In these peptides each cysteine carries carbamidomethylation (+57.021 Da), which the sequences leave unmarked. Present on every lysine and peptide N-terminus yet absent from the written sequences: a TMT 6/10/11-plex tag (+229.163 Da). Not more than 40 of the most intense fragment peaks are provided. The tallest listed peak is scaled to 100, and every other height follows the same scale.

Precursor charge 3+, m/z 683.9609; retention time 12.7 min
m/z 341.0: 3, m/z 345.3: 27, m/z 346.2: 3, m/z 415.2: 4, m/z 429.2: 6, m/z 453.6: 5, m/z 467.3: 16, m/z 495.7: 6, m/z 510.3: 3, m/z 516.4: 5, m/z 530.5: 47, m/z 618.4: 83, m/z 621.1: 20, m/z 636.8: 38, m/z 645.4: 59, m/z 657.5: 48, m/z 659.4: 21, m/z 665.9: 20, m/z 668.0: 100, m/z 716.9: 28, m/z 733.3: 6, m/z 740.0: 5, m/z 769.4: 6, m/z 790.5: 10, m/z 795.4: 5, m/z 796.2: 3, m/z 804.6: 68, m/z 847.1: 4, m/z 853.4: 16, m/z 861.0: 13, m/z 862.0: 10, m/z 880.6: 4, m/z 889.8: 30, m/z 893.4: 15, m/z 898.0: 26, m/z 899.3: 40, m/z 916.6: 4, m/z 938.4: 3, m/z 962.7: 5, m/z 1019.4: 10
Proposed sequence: GQTTCRGS[+79.9663]CDSGELGR, more likely than not, 65%; GQTT[+79.9663]CRGSCDSGELGR, less likely, 25%; GQT[+79.9663]TCRGSCDSGELGR, less likely, 5%
Too few site-determining ions to place the modification firmly.
Protein match: Iron-responsive element-binding protein 2 (IREB2, P48200)
Organism: Homo sapiens
Measured neutral mass: 2048.861 Da
Peak assignments (best match):
m/z 341.0: 3 (n/a), m/z 345.3: 27 (y3), m/z 346.2: 3 (n/a), m/z 415.2: 4 (b2), m/z 429.2: 6 (n/a), m/z 453.6: 5 (n/a), m/z 467.3: 16 (b6^2), m/z 495.7: 6 (b7^2), m/z 510.3: 3 (y10-98^2), m/z 516.4: 5 (b3), m/z 530.5: 47 (b8-98^2 or y9^2), m/z 618.4: 83 (y6), m/z 621.1: 20 (n/a), m/z 636.8: 38 (n/a), m/z 645.4: 59 (n/a), m/z 657.5: 48 (n/a), m/z 659.4: 21 (b9^2), m/z 665.9: 20 (n/a), m/z 668.0: 100 (b10-98^2), m/z 716.9: 28 (b10^2), m/z 733.3: 6 (y7), m/z 740.0: 5 (b12-98^2), m/z 769.4: 6 (y14-98^2), m/z 790.5: 10 (n/a), m/z 795.4: 5 (n/a), m/z 796.2: 3 (n/a), m/z 804.6: 68 (b13-98^2), m/z 847.1: 4 (n/a), m/z 853.4: 16 (b13^2), m/z 861.0: 13 (b14-98^2), m/z 862.0: 10 (n/a), m/z 880.6: 4 (n/a), m/z 889.8: 30 (b15-98^2), m/z 893.4: 15 (y8), m/z 898.0: 26 (n/a), m/z 899.3: 40 (n/a), m/z 916.6: 4 (b6-17), m/z 938.4: 3 (b15^2), m/z 962.7: 5 (n/a), m/z 1019.4: 10 (y10-98)

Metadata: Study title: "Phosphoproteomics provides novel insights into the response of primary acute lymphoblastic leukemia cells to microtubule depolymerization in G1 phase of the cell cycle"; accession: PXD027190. The specimen is from Homo sapiens. Sample details: strain: ALL-5 primary acute lymphoblastic leukemia cells; material: cells (G1 phase, elutriated); health: acute lymphoblastic leukemia; medium: Iscove's Modified Dulbecco's Medium with supplements; extract: phosphopeptide enriched (TiO2 and Fe-NTA). Proteins were cut into peptides with trypsin. Data acquired on Orbitrap Fusion Lumos. Fragment masses are of low resolution, good to about 0.5 m/z.